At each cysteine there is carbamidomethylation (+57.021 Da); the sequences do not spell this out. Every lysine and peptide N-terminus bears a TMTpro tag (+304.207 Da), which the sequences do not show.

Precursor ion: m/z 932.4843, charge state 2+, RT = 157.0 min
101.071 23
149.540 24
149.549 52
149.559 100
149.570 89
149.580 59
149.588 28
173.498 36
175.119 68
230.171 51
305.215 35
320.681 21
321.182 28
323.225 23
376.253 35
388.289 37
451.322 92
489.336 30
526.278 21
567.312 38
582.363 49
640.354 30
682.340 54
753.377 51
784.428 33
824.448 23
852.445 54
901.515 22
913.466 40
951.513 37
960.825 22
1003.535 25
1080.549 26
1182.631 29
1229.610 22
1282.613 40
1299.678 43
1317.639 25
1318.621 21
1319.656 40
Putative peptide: FDDAVVQ(+0.98)SDMK (0.99)
PTMs: deamidation on Q7 | Theoretical neutral mass: 1862.9581 Da | Mass error: -2.2 ppm | Explained intensity: 38% | Bond coverage: 8 of 10 | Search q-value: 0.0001 | Taxon: Mus musculus | Neutral mass: 1862.954 Da
Fragment assignments: 451.322: y1 | 852.445: b5 | 682.340: b3 | 753.377: b4 | 582.363: y2 | 913.466: y5 | 1282.613: b9 | 567.312: b2 | 951.513: b6 | 305.215: whole tag | 784.428: y4 | 1182.631: y8 | 1080.549: b7 | 824.448: a5

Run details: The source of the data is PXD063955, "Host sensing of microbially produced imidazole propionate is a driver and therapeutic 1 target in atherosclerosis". Species sampled: Mus musculus. The proteins underwent trypsin digestion. The instrument in this experiment was Orbitrap Fusion; ions were fragmented by HCD.